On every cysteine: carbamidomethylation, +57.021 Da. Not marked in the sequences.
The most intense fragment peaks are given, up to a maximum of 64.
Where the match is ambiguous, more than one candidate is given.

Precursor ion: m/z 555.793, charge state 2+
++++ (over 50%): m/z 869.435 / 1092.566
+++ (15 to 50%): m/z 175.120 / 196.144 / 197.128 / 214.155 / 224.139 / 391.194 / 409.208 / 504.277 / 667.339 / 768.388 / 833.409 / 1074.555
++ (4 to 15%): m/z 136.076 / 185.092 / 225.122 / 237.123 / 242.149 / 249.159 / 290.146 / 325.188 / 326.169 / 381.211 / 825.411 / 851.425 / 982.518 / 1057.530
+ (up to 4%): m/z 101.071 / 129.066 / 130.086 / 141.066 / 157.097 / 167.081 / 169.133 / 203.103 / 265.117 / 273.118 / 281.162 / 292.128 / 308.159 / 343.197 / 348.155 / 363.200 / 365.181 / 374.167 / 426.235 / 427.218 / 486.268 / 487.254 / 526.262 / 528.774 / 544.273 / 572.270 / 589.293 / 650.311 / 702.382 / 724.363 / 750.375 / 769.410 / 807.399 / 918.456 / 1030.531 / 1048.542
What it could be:
1) QLTTYLTDR, 99%
Mods: none; Calculated mass: 1109.5717 Da; Cleavages seen: 8 of 8; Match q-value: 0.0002; Residues the ladder does not order: none
Ion assignments: {"869.435": "y7", "667.339": "y5", "504.277": "y4", "768.388": "y6", "391.194": "y3", "214.155": "a2", "175.120": "y1", "224.139": "b2-18", "982.518": "y8", "136.076": "Y immonium", "242.149": "b2", "326.169": "b3-17", "185.092": "TT-18 internal", "851.425": "y7-18", "225.122": "b2-17", "290.146": "y2", "237.123": "TY-28 internal", "325.188": "b3-18", "374.167": "y3-17", "427.218": "b4-17", "101.071": "a1", "343.197": "b3", "203.103": "TT internal", "918.456": "b8-18", "589.293": "b5-18", "273.118": "y2-17", "265.117": "TY internal", "487.254": "y4-17", "426.235": "b4-18", "650.311": "y5-17", "750.375": "y6-18", "702.382": "b6-18", "486.268": "y4-18"}

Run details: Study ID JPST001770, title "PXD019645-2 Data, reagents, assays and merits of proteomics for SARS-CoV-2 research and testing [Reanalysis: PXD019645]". Cleaved with trypsin. Analysis was carried out on Orbitrap Fusion Lumos.